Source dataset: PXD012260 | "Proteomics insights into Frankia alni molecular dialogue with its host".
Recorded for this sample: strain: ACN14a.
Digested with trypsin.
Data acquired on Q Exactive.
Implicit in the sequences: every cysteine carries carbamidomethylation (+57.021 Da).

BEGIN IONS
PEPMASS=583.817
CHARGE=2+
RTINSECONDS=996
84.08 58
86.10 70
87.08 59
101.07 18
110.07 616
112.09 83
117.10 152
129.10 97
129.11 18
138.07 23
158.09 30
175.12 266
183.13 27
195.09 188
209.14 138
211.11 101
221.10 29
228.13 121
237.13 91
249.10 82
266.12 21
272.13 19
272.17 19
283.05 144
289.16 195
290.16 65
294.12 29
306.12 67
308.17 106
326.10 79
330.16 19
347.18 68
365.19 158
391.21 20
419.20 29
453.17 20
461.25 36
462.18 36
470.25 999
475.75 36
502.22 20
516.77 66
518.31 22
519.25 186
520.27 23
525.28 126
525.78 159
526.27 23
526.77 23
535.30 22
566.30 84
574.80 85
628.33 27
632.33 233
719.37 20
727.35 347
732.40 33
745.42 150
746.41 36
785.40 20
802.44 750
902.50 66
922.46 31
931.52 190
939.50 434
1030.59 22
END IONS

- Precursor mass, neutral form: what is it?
  M = (m/z − 1.00728) × 2 = 1165.619 Da.

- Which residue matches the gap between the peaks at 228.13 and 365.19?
  A difference of 137.06 is observed; it matches histidine (H), residue mass 137.06.

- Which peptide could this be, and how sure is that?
  VQHGLITENR
Match probability: 0.99

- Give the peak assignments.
  * 86.10 = imm. L/I
* 101.07 = imm. Q
* 110.07 = imm. H
* 112.09 = imm. R-NH3
* 129.11 = imm. R
* 158.09 = y1-NH3
* 175.12 = y1
* 195.09 = internal HG
* 211.11 = b2-NH3
* 228.13 = b2
* 266.12 = internal QH
* 272.13 = y2-NH3
* 289.16 = y2
* 308.17 = internal HGL
* 347.18 = b3-H2O
* 365.19 = b3
* 461.25 = y8-H2O^2
* 470.25 = y8^2
* 502.22 = y4-NH3
* 519.25 = y4
* 525.28 = y9-H2O^2
* 525.78 = y9-NH3^2
* 535.30 = b5
* 632.33 = y5
* 732.40 = b7-NH3
* 745.42 = y6
* 802.44 = y7
* 922.46 = y8-NH3
* 939.50 = y8